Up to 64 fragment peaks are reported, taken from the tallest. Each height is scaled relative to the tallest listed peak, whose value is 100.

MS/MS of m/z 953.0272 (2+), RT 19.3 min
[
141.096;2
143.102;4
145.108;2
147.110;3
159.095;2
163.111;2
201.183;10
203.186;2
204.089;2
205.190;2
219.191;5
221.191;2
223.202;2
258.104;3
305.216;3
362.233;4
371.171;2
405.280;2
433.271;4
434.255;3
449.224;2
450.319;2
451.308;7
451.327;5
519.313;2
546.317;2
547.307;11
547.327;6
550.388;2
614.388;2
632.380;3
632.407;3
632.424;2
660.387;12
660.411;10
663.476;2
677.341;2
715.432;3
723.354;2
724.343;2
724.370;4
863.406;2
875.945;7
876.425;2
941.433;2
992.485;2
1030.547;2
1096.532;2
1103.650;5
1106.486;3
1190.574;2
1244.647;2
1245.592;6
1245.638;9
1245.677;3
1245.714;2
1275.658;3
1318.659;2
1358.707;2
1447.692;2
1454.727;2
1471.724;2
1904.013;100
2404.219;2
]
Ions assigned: 451.327 [y1 +K(itraq8)] | 614.388 [y2 +Y] | 715.432 [y3 +T] | 1245.638 [y7] | 1358.707 [y8 +I] | 362.233 [b1 +(itraq8)-G] | 433.271 [b2 +A] | 547.307 [b3 +N] | 660.387 [b4 +I] | 1030.547 [b7 +PC(cam)L] | 1190.574 [b8 +C(cam)] | 1454.727 [b10 +TY] | 405.280 [a2] | 519.313 [a3] | 632.407 [a4]
ID: (itraq8)-GANIPC(cam)LC(cam)TYK(itraq8) 0.99
Mods: an iTRAQ 8-plex tag on the N-terminus, carbamidomethylation on C6, carbamidomethylation on C8 and an iTRAQ 8-plex tag on K11
Formula: C69[13C]14H137N21[15N]2O23S2
Mass error: +15.2 ppm
Intensity explained: 21%
Precursor neutral mass: 1904.040 Da

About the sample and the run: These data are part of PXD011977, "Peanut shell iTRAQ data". The sample originates from Arachis hypogaea. Conditions of this sample: run type: fraction series; material: shell; extract: high-pH reversed-phase peptide fraction; itraq channels: mixed treatment conditions. Digestion was done with trypsin. What were the spectra measured on? TripleTOF 5600.